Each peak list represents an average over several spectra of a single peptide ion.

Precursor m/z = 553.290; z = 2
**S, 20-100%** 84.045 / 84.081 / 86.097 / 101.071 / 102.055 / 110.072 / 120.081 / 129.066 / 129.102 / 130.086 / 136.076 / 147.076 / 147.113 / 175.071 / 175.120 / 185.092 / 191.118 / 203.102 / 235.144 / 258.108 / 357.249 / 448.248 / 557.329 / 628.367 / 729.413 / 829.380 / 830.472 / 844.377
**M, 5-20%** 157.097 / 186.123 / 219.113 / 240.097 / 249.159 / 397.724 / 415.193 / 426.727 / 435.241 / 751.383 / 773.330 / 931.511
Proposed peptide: SSTTTAAEPLK, probability 99%
Modifications: none | Molecular formula: C46H80N12O19 | Theoretical neutral mass: 1104.5663 Da | Intensity explained: 50% | Bonds covered: 6 of 10 | Protein: Phosphate acetyltransferase (pta, P0A9M8) | Taxon: Escherichia coli | Order not shown by the fragments: A7-E8, P9-L10
Identified fragments: 84.045 (immonium E-H2O), 84.081 (immonium K-NH3), 86.097 (immonium L/I), 102.055 (immonium E), 129.102 (y(1)-H2O), 130.086 (y(1)-NH3), 147.076 (a(2)), 147.113 (y(1)), 175.071 (b(2)), 258.108 (b(3)-H2O), 357.249 (y(3)), 557.329 (y(5)), 628.367 (y(6)), 729.413 (y(7)), 931.511 (y(9))

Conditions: This one is from Escherichia coli. Frag. method: HCD.